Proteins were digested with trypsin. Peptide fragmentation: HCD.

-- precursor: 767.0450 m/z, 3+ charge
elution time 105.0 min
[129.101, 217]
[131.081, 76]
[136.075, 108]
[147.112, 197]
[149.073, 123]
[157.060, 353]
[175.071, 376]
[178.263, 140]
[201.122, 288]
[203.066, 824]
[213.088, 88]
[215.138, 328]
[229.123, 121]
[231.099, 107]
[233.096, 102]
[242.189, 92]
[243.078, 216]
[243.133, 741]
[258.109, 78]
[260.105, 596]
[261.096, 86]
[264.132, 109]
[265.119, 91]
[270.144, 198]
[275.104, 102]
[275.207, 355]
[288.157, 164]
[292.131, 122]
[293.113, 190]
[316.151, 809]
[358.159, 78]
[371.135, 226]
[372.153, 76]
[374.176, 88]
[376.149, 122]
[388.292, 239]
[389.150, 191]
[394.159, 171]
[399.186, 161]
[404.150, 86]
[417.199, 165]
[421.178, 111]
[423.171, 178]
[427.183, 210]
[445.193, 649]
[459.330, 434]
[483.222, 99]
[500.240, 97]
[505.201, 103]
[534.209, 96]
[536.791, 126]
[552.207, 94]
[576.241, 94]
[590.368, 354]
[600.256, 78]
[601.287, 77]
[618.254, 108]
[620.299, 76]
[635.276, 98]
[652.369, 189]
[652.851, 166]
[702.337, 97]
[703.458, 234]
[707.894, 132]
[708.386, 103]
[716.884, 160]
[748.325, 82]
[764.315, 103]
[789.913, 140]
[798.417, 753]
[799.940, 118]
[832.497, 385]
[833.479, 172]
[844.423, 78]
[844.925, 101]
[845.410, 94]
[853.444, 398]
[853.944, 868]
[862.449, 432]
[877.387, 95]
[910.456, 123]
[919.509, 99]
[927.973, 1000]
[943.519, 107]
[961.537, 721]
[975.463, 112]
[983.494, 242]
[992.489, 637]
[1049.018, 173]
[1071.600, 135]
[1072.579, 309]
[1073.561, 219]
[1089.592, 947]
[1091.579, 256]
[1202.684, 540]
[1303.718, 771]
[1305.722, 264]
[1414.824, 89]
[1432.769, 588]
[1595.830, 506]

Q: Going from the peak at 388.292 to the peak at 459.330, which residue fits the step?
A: gap=71.038; residue=alanine (A); residue mass=71.037

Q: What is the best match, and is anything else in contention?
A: SDLEMQYETLQEELMALKK - 0.99

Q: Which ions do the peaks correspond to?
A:
129.101 y1-H2O
136.075 immonium Y
147.112 y1
175.071 a2
203.066 b2
213.088 int ET-H2O
215.138 int TL
231.099 int ET
243.133 int LE
258.109 int QE
260.105 int MQ
264.132 int QY-CO
265.119 int YE-CO
275.104 int YE-H2O
275.207 y2
288.157 a3
292.131 int QY
293.113 int YE
316.151 b3
358.159 int DLE
371.135 int EMQ-H2O
374.176 int LEM
376.149 int YET-H2O
388.292 y3
389.150 int EMQ
394.159 int YET
417.199 a4
423.171 int MQY
427.183 b4-H2O
445.193 b4
459.330 y4
536.791 y9-NH3 2+
552.207 int EMQY
576.241 b5
590.368 y5
652.369 y11 2+
703.458 y6
707.894 y12-H2O 2+
708.386 y12-NH3 2+
716.884 y12 2+
789.913 y13-NH3 2+
798.417 y13 2+
832.497 y7
853.444 y14-H2O 2+
853.944 y14-NH3 2+
862.449 y14 2+
927.973 y15 2+
943.519 y8-H2O
961.537 y8
983.494 y16-H2O 2+
992.489 y16 2+
1049.018 y17 2+
1071.600 y9-H2O
1072.579 y9-NH3
1089.592 y9
1202.684 y10
1303.718 y11
1432.769 y12
1595.830 y13

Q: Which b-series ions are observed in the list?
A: b2, b3, b4 and b5.

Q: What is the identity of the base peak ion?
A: Peak at m/z 927.973, assigned y15 2+: the last 15 residues (MQYETLQEELMALKK), charge 2+.